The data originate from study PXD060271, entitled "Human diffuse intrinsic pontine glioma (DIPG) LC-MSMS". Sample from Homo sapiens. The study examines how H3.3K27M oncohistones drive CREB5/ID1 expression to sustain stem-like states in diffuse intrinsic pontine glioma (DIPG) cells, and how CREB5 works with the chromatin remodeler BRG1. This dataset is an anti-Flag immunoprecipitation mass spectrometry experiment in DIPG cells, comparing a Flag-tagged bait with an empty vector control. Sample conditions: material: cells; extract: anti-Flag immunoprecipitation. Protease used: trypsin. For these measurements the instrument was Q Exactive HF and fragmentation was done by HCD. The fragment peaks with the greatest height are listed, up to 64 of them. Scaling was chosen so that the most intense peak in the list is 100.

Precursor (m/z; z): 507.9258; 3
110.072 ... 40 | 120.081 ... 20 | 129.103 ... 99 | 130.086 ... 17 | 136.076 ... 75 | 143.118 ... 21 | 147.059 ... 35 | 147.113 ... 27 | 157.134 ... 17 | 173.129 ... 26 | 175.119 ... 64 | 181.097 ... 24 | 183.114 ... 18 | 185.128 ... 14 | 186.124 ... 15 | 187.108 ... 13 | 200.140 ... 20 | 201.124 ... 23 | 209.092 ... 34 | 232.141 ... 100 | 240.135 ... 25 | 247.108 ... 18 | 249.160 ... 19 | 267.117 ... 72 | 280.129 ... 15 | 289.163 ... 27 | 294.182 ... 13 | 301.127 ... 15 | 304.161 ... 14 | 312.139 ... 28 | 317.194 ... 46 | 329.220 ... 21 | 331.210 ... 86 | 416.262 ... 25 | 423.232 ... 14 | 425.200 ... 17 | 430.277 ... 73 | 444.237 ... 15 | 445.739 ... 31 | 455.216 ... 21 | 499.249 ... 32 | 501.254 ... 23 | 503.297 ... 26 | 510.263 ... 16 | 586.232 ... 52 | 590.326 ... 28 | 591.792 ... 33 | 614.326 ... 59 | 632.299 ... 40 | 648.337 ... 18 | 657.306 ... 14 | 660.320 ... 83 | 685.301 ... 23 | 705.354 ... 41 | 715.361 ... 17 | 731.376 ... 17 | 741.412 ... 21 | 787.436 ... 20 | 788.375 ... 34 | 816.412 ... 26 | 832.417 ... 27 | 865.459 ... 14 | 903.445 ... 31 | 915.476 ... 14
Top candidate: EPLYEK[Carbamidomethyl]DSSVAAR
Probability correct: 0.70
Next best: EPLYE[Carbamidomethyl]KDSSVAAR, 0.20
Localization is not certain.
Protein match: Cleavage and polyadenylation specificity factor subunit 5 (NUDT21, O43809)
Protein positions: 51-63
Organism: Homo sapiens
Neutral mass: 1520.756 Da
Fragment annotation (first sequence): 136.076 (Y immonium) | 175.119 (y1) | 317.194 (y3) | 705.354 (y7) | 632.299 (b5) | 209.092 (b2-H2O) | 591.792 (y10++) | 445.739 (y8++) | 590.326 (y6) | 503.297 (y5) | 416.262 (y4) | 501.254 (y9-H2O++) | 648.337 (y11++) | 510.263 (y9++)